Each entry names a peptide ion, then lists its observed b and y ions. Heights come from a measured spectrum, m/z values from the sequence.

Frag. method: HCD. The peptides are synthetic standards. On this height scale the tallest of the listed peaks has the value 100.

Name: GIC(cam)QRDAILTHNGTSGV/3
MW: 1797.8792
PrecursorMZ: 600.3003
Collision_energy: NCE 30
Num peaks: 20
118.086 73 y1
171.113 23 b2
175.108 92 y2
262.140 26 y3
671.311 17 y7
690.346 46 b12²⁺
718.857 54 b13²⁺
730.330 39 b6
734.879 20 y14²⁺
769.381 54 b14²⁺
772.358 62 y8
801.367 89 b7
812.897 20 b15²⁺
814.894 71 y15²⁺
841.407 68 b16²⁺
885.442 39 y9
914.451 100 b8
998.527 17 y10
1027.535 29 b9
1128.583 32 b10

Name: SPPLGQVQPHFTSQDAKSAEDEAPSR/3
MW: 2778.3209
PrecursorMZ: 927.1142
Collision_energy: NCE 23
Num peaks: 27
185.092 41 b2
282.145 12 b3
359.204 8 y3
395.229 18 b4
430.241 8 y4
452.250 12 b5
559.283 16 y5
580.309 14 b6
580.781 20 y11²⁺
674.310 11 y6
679.377 22 b7
796.363 11 y15²⁺
803.353 11 y7
807.436 28 b8
845.913 7 b16²⁺
874.390 14 y8
909.960 13 b17²⁺
938.427 16 y17²⁺
961.422 23 y9
986.953 84 y18²⁺
1050.983 21 y19²⁺
1100.517 26 y20²⁺
1111.030 22 b21²⁺
1164.546 9 y21²⁺
1193.057 42 y22²⁺
1249.599 16 y23²⁺
1298.125 100 y24²⁺

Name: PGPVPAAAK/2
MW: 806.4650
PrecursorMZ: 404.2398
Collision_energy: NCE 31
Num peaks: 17
147.113 13 y1
155.081 34 b2
218.150 7 y2
229.142 2 y5²⁺
252.134 4 b3
289.187 8 y3
327.203 23 y7²⁺
351.203 11 b4
355.713 2 y8²⁺
360.224 2 y4
457.277 100 y5
519.293 3 b6
556.345 5 y6
590.330 6 b7
653.398 29 y7
661.367 2 b8
710.420 60 y8

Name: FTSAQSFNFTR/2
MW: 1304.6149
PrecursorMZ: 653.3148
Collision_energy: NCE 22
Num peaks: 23
175.119 10 y1
249.123 78 b2
276.167 17 y2
336.155 10 b3
407.193 18 b4
423.235 13 y3
450.222 13 y7²⁺
485.741 4 y8²⁺
529.257 30 y9²⁺
535.251 24 b5
537.278 28 y4
579.781 17 y10²⁺
622.283 11 b6
684.346 36 y5
769.352 2 b7
771.378 100 y6
883.394 5 b8
899.437 72 y7
970.474 32 y8
1030.463 3 b9
1057.506 96 y9
1131.510 1 b10
1158.554 6 y10

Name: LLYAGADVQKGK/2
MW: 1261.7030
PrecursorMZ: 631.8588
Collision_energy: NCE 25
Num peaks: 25
147.113 2 y1
204.134 7 y2
227.175 43 b2
332.229 6 y3
390.239 21 b3
401.725 3 y8²⁺
437.243 7 y9²⁺
460.288 4 y4
461.276 9 b4
518.297 3 b5
518.775 100 y10²⁺
559.356 8 y5
575.317 22 y11²⁺
589.334 2 b6
674.383 9 y6
704.361 4 b7
745.420 10 y7
802.442 49 y8
803.430 14 b8
873.479 44 y9
931.488 2 b9
1036.542 57 y10
1059.583 1 b10
1116.605 2 b11
1149.626 1 y11

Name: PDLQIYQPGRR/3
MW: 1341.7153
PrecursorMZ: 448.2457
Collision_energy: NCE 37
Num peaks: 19
175.119 87 y1
213.087 100 b2
243.151 26 y4²⁺
307.180 5 y5²⁺
326.171 17 b3
331.220 1 y2
388.242 3 y3
388.712 26 y6²⁺
445.254 36 y7²⁺
454.230 18 b4
485.294 53 y4
509.283 40 y8²⁺
565.825 72 y9²⁺
567.314 5 b5
613.353 13 y5
623.339 62 y10²⁺
776.416 28 y6
889.500 13 y7
1017.559 3 y8

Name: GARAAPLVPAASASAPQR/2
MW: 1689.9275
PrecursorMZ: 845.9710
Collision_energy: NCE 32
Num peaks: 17
129.066 8 b2
175.119 58 y1
285.167 35 b3
356.204 17 b4
400.230 26 y3
427.241 23 b5
471.267 8 y4
716.369 9 y7
736.446 64 b8
817.460 12 y17²⁺
955.496 100 y10
1054.564 13 y11
1264.701 94 y13
1291.712 44 b15
1335.738 23 y14
1406.775 40 y15
1516.823 18 b17

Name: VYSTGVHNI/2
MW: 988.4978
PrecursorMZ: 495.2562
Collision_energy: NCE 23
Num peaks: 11
132.102 4 y1
246.145 2 y2
263.139 33 b2
350.171 7 b3
364.190 2 y7²⁺
383.204 7 y3
445.722 4 y8²⁺
539.294 9 y5
640.341 9 y6
727.373 100 y7
890.437 19 y8

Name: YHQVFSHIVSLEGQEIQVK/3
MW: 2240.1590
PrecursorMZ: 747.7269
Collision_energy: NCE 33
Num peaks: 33
147.113 15 y1
244.166 1 y4²⁺
246.181 13 y2
301.130 100 b2
374.240 17 y3
429.188 25 b3
450.212 87 b7²⁺
487.324 19 y4
506.754 35 b8²⁺
528.257 11 b4
556.288 14 b9²⁺
565.806 2 y10²⁺
599.804 13 b10²⁺
616.366 9 y5
656.346 4 b11²⁺
675.325 8 b5
720.867 6 b12²⁺
740.412 3 y13²⁺
749.378 3 b13²⁺
762.357 18 b6
801.446 38 y7
813.407 3 b14²⁺
857.462 3 y15²⁺
877.928 8 b15²⁺
899.416 22 b7
930.489 28 y8
971.026 5 y17²⁺
1012.500 7 b8
1043.573 15 y9
1111.568 6 b9
1130.605 40 y10
1229.674 32 y11
1342.758 6 y12

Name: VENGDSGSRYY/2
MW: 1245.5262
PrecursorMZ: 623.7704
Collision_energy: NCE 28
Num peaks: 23
182.081 6 y1
229.118 52 b2
343.161 8 b3
345.145 5 y2
366.669 1 y6²⁺
400.183 3 b4
451.702 2 b9²⁺
501.246 3 y3
509.715 10 y9²⁺
515.210 5 b5
533.233 3 b10²⁺
574.236 6 y10²⁺
588.278 7 y4
602.242 2 b6
645.299 24 y5
659.263 1 b7
732.331 39 y6
847.358 18 y7
902.396 5 b9
904.380 36 y8
1018.422 100 y9
1065.460 2 b10
1147.465 15 y10

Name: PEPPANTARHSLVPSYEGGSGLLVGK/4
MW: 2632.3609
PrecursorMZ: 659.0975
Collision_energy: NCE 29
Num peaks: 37
147.113 6 y1
204.134 16 y2
227.103 4 b2
303.203 10 y3
324.155 3 b3
337.216 2 y7²⁺
386.860 2 b11³⁺
416.287 6 y4
424.555 4 b12³⁺
457.577 5 b13³⁺
489.928 1 b14³⁺
492.245 1 b5
518.939 5 b15³⁺
529.371 2 y5
536.270 2 b10²⁺
540.290 1 y11²⁺
579.786 8 b11²⁺
586.392 7 y6
616.308 6 b17³⁺
632.333 20 y13²⁺
635.315 5 b18³⁺
636.328 31 b12²⁺
654.322 7 b19³⁺
673.424 4 y7
683.333 3 b20³⁺
685.862 100 b13²⁺
702.340 4 b21³⁺
730.446 9 y8
734.389 2 b14²⁺
777.905 23 b15²⁺
787.467 41 y9
859.436 14 b16²⁺
916.510 12 y10
923.958 4 b17²⁺
1079.573 4 y11
1166.605 5 y12
1263.658 3 y13